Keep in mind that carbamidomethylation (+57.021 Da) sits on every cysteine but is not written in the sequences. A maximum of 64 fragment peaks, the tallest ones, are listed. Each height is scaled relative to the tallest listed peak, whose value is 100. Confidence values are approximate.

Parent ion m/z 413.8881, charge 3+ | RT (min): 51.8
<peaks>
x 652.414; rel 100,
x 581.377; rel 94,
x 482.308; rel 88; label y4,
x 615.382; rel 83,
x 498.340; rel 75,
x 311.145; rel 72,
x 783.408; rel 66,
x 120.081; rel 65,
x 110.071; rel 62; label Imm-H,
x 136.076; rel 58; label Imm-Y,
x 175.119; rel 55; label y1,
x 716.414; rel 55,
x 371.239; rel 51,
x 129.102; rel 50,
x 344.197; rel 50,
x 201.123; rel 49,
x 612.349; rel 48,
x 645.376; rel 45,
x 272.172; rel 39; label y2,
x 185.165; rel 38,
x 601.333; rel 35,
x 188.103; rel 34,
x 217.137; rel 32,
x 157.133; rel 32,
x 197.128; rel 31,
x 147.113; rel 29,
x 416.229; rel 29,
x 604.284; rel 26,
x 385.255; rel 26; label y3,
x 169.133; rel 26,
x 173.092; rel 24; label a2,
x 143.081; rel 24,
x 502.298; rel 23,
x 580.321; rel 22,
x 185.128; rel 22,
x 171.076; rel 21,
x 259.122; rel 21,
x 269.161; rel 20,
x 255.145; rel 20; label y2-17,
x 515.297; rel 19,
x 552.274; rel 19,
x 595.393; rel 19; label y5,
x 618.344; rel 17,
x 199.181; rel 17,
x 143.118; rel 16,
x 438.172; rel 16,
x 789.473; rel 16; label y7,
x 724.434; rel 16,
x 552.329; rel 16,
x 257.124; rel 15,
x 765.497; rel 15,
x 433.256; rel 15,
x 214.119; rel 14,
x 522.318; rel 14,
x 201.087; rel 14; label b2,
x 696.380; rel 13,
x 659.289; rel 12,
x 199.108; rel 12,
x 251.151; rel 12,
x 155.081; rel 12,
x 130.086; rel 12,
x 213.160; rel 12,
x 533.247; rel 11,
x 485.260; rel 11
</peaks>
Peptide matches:
#1 AESYGHIPLPR [near certain]
Calculated monoisotopic mass: 1238.6408 Da; Precursor error: +1.4 ppm; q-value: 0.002; Residues the ladder does not order: A1-E2, S3-Y4, G5-H6

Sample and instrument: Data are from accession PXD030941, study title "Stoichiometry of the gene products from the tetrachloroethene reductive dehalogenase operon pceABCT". Digestion enzyme: trypsin. Data were collected on Orbitrap Exploris 480.